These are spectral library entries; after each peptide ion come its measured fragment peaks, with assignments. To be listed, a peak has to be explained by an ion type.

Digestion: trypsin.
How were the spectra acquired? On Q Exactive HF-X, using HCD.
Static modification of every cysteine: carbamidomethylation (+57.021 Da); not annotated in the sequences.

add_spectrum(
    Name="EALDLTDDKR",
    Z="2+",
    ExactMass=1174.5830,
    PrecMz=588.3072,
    masses=np.array([102.057, 158.094, 173.094, 175.121, 183.079, 189.089, 201.090, 201.124, 217.085, 229.121, 296.165, 303.218, 374.208, 401.221, 411.193, 418.246, 429.202, 431.722, 488.265, 523.785, 533.273, 579.302, 634.323, 747.410, 844.420, 862.437, 975.523]),
    heights=np.array([13, 9, 45, 74, 26, 13, 77, 18, 11, 26, 22, 100, 26, 14, 41, 18, 18, 16, 35, 15, 21, 48, 91, 59, 9, 80, 30]),
    annotation=["a1", "y1-17", "a2", "y1", "b2-18", "internal-TD-28", "b2", "internal-LD-28", "internal-TD", "internal-LD", "b3-18", "y2", "y6(2+)", "y3-17", "b4-18", "y3", "b4", "y7(2+)", "y8(2+)", "y9(2+)", "y4", "precursor-18(2+)", "y5", "y6", "y7-18", "y7", "y8"]
)
Confidence in the match: 0.99